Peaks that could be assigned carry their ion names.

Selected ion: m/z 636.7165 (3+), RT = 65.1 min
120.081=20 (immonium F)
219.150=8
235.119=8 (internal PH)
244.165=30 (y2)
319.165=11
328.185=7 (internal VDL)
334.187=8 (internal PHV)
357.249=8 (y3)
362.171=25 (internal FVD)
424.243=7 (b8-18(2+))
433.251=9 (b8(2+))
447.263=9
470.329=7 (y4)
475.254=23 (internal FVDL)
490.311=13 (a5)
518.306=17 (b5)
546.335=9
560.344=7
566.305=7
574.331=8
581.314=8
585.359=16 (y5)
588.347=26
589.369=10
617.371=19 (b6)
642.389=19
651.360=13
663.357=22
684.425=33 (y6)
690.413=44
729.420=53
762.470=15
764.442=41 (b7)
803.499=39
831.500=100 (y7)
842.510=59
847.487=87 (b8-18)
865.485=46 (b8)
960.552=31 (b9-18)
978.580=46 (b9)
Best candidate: IAPHVVFTLVFVDLLPK (confidence 99%)
Modifications: none
Elemental formula: C95H150N20O21
Explained intensity: 62%
Bonds covered: 11 of 16
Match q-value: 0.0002
Source protein: Uncharacterized protein (PPAR00522_LOCUS8147, A0A6U0UXS4)
Position in protein: 276-292
Observed mass: 1907.128 Da
Stretches of unproven order: I1-V5, P16-K17

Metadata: This sample is of Polytomella sp. SAG 198.80 origin. Sample details: strain: SAG 198.80; material: cells; medium: HBP medium with butyrate (1 gC/L); time: exponential growth phase. Protease used: trypsin. Run on Q Exactive HF.